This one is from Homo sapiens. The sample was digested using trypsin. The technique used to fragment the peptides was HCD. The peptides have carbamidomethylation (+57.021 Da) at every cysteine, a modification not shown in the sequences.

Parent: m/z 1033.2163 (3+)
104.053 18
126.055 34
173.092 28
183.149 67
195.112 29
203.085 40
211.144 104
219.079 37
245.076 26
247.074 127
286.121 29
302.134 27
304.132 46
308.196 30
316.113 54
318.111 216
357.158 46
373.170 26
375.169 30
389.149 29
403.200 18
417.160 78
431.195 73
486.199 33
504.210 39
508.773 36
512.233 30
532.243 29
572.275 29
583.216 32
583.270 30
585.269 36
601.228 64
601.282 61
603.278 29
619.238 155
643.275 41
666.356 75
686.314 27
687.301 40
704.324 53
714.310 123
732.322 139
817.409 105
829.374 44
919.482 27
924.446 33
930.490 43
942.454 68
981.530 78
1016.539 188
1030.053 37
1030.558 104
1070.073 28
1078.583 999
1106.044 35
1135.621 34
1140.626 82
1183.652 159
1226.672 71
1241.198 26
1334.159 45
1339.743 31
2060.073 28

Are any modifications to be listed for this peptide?
Negative.

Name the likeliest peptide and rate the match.
MATAEDLPLPPPPALEDLPLPPPKESFSK (90%)

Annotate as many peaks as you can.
{"imm. M": 104.053, "AT internal": 173.092, "LP-CO internal": 183.149, "PP internal": 195.112, "b2": 203.085, "LP internal": 211.144, "ED internal": 245.076, "b3-H2O": 286.121, "TAE internal": 302.134, "b3": 304.132, "PLP internal": 308.196, "AED internal": 316.113, "b4-H2O": 357.158, "ATAE internal": 373.170, "b4": 375.169, "TAED internal": 417.160, "b5-H2O": 486.199, "b5": 504.210, "y9^2+": 508.773, "b6-H2O": 601.228, "b6": 619.238, "a7": 704.324, "b7-H2O": 714.310, "b7": 732.322, "b8": 829.374, "y8": 919.482, "b9-H2O": 924.446, "b9": 942.454, "y18^2+": 981.530, "y9": 1016.539, "y19^2+": 1030.053, "y20-NH3^2+": 1070.073, "y20^2+": 1078.583, "y22^2+": 1183.652, "y11": 1226.672}

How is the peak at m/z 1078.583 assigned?
m/z 1078.583 = y20^2+; the last 20 residues (PPPPALEDLPLPPPKESFSK), charge 2+.

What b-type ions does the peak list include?
b2, b3, b4, b5, b6, b7, b8 and b9.